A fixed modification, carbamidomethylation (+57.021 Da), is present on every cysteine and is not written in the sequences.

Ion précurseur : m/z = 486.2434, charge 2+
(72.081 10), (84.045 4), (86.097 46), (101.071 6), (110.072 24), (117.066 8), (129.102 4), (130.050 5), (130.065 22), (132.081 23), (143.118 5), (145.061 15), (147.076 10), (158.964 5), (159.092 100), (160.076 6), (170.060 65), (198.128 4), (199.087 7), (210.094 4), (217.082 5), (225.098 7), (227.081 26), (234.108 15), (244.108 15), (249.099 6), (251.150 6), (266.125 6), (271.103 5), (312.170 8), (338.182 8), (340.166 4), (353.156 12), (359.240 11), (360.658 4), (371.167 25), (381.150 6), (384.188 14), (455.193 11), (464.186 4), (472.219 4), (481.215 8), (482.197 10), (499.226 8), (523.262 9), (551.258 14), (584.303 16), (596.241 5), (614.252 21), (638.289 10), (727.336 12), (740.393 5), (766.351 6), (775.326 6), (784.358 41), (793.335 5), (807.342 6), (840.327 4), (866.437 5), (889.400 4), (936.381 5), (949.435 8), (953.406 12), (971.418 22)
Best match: SGSGVSIHID
Match probability: 0.90
Runners-up: none close
Modifications: none
Calculated mass: 970.4720 Da
Matched intensity: 18%
Protein's organism: Nitrososphaera viennensis
Measured neutral mass: 970.472 Da
Order taken from the database: S1-G2, G4-V5, S6-I7, H8-D10
Peak assignments:
384.188: y3
584.303: y5
740.393: y7
145.061: b2
866.437: y9-H2O
271.103: b4-H2O
117.066: a2
72.081: immonium V
86.097: immonium L/I
110.072: immonium H

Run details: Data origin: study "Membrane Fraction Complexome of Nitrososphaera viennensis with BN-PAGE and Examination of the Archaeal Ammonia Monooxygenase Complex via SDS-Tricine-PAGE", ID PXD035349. Taxon: Nitrososphaera viennensis EN76. Conditions of this sample: strain: EN76; material: membrane fraction; medium: freshwater medium with ammonium chloride and pyruvate; setting: continuous bioreactor culture; extract: n-dodecyl-beta-D-maltoside solubilised membrane proteins, gel bands. The peptides come from proteins digested with trypsin. Analysis was carried out on Q Exactive HF. Multiply charged fragments may be listed at their singly charged m/z, since the data were charge-deconvoluted.